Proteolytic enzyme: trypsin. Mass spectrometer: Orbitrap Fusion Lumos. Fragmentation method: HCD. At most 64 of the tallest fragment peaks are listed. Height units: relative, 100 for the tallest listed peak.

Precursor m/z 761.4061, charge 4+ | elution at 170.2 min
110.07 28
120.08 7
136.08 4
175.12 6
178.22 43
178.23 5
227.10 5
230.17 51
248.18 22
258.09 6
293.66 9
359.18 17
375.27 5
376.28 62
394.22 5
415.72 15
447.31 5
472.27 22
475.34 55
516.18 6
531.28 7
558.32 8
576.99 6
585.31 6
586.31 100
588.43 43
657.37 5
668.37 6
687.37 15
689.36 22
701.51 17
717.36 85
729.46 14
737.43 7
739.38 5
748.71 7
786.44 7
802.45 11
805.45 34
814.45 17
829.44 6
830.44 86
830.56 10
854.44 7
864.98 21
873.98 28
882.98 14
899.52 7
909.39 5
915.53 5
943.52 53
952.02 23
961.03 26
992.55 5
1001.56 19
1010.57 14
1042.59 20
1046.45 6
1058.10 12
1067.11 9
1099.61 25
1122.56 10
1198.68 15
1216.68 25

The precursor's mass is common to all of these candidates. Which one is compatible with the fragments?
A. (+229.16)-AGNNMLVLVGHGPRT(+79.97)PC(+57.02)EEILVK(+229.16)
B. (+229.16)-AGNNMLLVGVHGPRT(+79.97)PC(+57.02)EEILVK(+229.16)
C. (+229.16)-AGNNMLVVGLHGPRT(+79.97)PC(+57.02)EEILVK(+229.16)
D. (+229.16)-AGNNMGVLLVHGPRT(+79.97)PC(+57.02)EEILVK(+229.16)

Answer: B
Counting the matched b and y ions gives 14 for A, 16 for B, 13 for C and 13 for D.

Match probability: 99%
Fragment matches:
- 110.07: imm. H
- 230.17: intact tag
- 258.09: internal-PC(+57.02)
- 376.28: y1
- 472.27: b3
- 475.34: y2
- 516.18: internal-PC(+57.02)EE
- 558.32: a4
- 586.31: b4
- 588.43: y3
- 668.37: b11(2+)
- 689.36: a5
- 701.51: y4
- 717.36: b5
- 802.45: a6
- 805.45: y12-H3PO4(2+)
- 814.45: b14-H2O(2+)
- 830.44: b6
- 830.56: y5
- 854.44: y12(2+)
- 864.98: b15-H3PO4(2+)
- 873.98: y13-H3PO4(2+)
- 915.53: a7
- 943.52: b7
- 952.02: y15-H3PO4(2+)
- 1001.56: y16-H3PO4(2+)
- 1042.59: b8
- 1058.10: y17-H3PO4(2+)
- 1099.61: b9
- 1122.56: b19-H3PO4(2+)
- 1198.68: b10
- 1216.68: y8